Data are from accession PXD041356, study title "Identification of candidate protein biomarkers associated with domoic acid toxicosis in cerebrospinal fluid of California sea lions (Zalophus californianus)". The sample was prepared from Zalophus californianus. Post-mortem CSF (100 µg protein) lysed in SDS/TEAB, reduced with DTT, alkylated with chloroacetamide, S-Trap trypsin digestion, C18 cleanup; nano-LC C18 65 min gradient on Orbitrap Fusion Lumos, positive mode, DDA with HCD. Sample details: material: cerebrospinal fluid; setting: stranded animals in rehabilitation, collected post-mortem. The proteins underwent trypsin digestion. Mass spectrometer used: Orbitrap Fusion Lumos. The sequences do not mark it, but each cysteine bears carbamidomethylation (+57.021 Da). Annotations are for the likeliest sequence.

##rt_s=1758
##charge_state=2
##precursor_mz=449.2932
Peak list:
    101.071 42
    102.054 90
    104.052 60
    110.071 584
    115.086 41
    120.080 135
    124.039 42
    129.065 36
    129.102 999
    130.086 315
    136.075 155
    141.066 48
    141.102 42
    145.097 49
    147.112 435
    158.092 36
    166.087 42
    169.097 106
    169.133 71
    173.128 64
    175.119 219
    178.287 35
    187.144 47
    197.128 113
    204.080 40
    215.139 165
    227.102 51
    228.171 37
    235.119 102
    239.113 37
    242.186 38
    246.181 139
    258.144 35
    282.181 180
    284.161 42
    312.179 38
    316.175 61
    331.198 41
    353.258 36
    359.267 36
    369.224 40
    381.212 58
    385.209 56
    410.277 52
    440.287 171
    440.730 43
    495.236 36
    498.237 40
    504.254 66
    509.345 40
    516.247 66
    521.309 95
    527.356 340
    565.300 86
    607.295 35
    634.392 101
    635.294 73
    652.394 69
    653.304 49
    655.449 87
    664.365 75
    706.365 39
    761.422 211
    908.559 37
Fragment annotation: y1 +K at 147.112; y2 +V at 246.181; y3 +I at 359.267; y5 +PA at 527.356; y6 +K at 655.449; b6 at 652.394; y1-H2O at 129.102; y1-NH3 at 130.086; y2-H2O at 228.171; b5-H2O at 521.309; b6-H2O at 634.392; a1 at 102.054; a2 at 215.139; precursor-H2O²⁺ at 440.287; int. PAI at 282.181; int. LKPA at 410.277
What it could be:
1) ELKPAIVK | 99%
Molecular formula: C42H76N10O11
Calculated monoisotopic mass: 896.5695 Da
Precursor error: +2.6 ppm
Explained intensity: 48%
Protein: Alpha-2-macroglobulin (LOC113922167, A0A6J2D0A8)
Organism: Zalophus californianus
Precursor neutral mass: 896.572 Da
Order taken from the database: E1-L2, P4-A5